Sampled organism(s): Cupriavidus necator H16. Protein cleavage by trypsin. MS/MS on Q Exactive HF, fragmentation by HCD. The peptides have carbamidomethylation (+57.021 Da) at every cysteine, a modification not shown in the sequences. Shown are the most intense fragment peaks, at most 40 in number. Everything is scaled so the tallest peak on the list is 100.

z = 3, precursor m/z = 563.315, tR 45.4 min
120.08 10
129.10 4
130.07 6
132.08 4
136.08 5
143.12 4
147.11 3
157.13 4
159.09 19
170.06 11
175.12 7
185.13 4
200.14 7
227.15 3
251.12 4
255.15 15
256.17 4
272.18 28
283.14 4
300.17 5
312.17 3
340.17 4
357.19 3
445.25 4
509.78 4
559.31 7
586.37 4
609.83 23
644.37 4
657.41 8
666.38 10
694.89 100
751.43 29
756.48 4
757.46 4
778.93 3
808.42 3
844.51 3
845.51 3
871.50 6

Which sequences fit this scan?
WLGITVEAVRPGYAR
Confidence: confident, 99%

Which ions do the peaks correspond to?
m/z 136.08: imm. Y
m/z 159.09: imm. W
m/z 175.12: y1
m/z 272.18: a2
m/z 300.17: b2
m/z 357.19: b3
m/z 445.25: y8²⁺
m/z 509.78: y9²⁺
m/z 559.31: y10²⁺
m/z 609.83: y11²⁺
m/z 666.38: y12²⁺
m/z 694.89: y13²⁺
m/z 751.43: y14²⁺